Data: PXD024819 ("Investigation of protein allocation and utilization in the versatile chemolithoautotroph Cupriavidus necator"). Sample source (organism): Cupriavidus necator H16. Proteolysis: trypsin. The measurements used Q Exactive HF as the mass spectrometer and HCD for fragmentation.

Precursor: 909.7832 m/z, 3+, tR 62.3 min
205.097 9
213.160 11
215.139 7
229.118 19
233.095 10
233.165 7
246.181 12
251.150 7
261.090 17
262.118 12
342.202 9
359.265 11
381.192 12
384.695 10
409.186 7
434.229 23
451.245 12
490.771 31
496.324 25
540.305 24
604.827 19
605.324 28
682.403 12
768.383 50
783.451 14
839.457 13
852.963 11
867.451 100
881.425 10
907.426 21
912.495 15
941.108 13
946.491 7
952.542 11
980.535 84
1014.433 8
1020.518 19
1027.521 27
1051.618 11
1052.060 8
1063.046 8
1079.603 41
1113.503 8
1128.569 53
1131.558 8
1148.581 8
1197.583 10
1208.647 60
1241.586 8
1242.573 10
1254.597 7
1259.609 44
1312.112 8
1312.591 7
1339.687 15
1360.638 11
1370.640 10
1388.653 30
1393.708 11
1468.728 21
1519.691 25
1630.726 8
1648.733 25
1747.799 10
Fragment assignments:
246.181,y2
359.265,y3
496.324,y4
682.403,y5
783.451,y6
912.495,y7
1027.521,y8
1128.569,y9
1259.609,y10
1388.653,y11
1519.691,y12
1648.733,y13
1747.799,y14
451.245,b3
605.324,b5
768.383,b6
384.695,b6^2+
867.451,b7
434.229,b7^2+
980.535,b8
490.771,b8^2+
1079.603,b9
540.305,b9^2+
1208.647,b10
604.827,b10^2+
1339.687,b11
1468.728,b12
1241.586,b20^2+
1242.573,y10-NH3
1370.640,y11-H2O
1630.726,y13-H2O
839.457,a7
952.542,a8
213.160,VL internal
229.118,VE internal
233.095,MT internal
251.150,HL internal
261.090,EM internal
342.202,LVE internal
Top candidate: RFFPGYVLVEMEMTDETWHLVK
ID confidence: secure
Next best: none found
Modifications: none
Chemical formula: C127H187N29O34S2
Calculated monoisotopic mass: 2726.3237 Da
Mass error: +1.5 ppm
Backbone bonds with an ion: 17 of 21
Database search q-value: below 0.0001
Protein's organism: Cupriavidus necator